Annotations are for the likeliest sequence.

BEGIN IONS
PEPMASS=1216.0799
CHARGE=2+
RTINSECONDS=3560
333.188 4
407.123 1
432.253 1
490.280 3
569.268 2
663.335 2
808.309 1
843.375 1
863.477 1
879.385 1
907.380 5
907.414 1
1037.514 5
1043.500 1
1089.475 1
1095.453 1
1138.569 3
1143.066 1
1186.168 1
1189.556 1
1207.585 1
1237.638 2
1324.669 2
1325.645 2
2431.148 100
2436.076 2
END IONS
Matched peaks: y3 = 333.188 | b4 = 407.123 | y4 = 432.253 | y7 = 663.335 | b8 = 808.309 | a9 = 879.385 | b9 = 907.380 | y11 = 1037.514 | b11-CH4SO = 1043.500 | b11-H2O = 1089.475 | y12 = 1138.569 | y13 = 1237.638 | y14 = 1324.669 | parent = 2431.148
Peptide: M[Oxidation]SGDLSSNVTVSVTSSSISSGVASR
Confidence in the match: 0.90
Molecular formula: C96H167N29O42S; Monoisotopic mass: 2430.1544 Da; Explained intensity: 88%; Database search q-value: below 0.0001; Protein: Keratin 2 (KRT2, G3MZ71); Residues: 491-515; Species: Bos taurus; Measured neutral mass: 2430.145 Da; Order taken from the database: M1-D4, L5-N8, T10-V11, S15-I18, S19-G21, A23-R25

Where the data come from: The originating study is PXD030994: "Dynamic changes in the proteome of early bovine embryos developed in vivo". Derived from Bos taurus. The digesting enzyme was trypsin. Measurements were performed with timsTOF Pro as the instrument.